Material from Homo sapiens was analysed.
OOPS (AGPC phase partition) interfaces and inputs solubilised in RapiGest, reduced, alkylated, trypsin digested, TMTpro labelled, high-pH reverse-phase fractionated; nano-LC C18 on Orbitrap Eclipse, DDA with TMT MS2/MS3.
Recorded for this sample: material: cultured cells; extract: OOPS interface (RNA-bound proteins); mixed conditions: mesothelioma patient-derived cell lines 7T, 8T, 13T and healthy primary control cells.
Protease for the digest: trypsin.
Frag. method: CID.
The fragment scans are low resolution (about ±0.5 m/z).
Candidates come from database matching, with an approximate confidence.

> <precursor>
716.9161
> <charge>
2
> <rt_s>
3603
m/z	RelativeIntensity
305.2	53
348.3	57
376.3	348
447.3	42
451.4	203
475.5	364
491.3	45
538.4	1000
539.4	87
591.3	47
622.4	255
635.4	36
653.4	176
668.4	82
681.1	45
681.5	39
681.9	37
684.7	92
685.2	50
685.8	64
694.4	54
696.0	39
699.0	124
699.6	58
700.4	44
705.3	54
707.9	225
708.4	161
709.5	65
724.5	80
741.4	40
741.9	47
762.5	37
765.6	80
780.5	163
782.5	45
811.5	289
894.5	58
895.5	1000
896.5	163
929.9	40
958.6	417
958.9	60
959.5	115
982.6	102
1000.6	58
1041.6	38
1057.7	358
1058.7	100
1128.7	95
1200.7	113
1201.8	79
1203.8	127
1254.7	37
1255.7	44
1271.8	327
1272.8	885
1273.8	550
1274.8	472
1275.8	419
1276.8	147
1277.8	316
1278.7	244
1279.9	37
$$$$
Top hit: [+304.2071]-AVFSADSK[+304.2071] (99%)
Modified residues: a TMTpro tag on the N-terminus and a TMTpro tag on K8; Matched intensity: 50%; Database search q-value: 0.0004; From protein: WD repeat-containing protein 75 (WDR75, Q8IWA0); Taxon: Homo sapiens; Neutral mass: 1431.818 Da; Order not fixed by the main ion series: none
Peak identities: 451.4 -> y1; 538.4 -> y2; 653.4 -> y3; 724.5 -> y4; 811.5 -> y5; 958.6 -> y6; 1057.7 -> y7; 376.3 -> b1; 475.5 -> b2; 622.4 -> b3; 709.5 -> b4; 780.5 -> b5; 895.5 -> b6; 982.6 -> b7; 635.4 -> y3-H2O; 762.5 -> b5-H2O; 348.3 -> a1; 447.3 -> a2; 681.5 -> a4; 707.9 -> parent-H2O²⁺; 539.4 -> y2 isotope; 896.5 -> b6 isotope; 1058.7 -> y7 isotope